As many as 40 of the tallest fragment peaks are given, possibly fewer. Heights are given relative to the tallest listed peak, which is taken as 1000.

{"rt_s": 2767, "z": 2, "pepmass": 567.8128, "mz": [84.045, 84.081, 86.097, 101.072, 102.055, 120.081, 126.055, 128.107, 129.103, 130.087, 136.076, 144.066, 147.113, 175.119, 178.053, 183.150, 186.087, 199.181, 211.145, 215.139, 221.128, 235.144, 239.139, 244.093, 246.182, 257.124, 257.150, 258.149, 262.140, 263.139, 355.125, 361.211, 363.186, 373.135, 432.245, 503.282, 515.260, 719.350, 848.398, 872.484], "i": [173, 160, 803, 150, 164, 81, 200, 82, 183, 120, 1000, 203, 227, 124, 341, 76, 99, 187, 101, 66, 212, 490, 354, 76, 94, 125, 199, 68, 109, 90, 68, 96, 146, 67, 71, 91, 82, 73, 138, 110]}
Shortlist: {"YVGQAIAAVDK": "99%"}
PTMs: none
Monoisotopic mass: 1133.6081 Da
Bond coverage: 6 of 10
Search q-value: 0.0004
Fragment matches:
147.11 → y_1
262.14 → y_2
361.21 → y_3
432.25 → y_4
503.28 → y_5
872.48 → y_9
263.14 → b_2
129.10 → y_1-18
130.09 → y_1-17
235.14 → a_2
186.09 → GQ internal
257.12 → GQA internal
84.05 → imm Q-17
84.08 → imm K-17
86.10 → imm L/I
101.07 → imm Q
136.08 → imm Y

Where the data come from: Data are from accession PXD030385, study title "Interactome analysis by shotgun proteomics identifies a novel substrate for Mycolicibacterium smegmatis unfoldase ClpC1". Organism: Mycolicibacterium smegmatis MC2 155. Recorded for this sample: strain: MC2155; treatment: anti-FLAG co-immunoprecipitation. Proteolytic enzyme: trypsin. The experiment used Q Exactive as its mass spectrometer.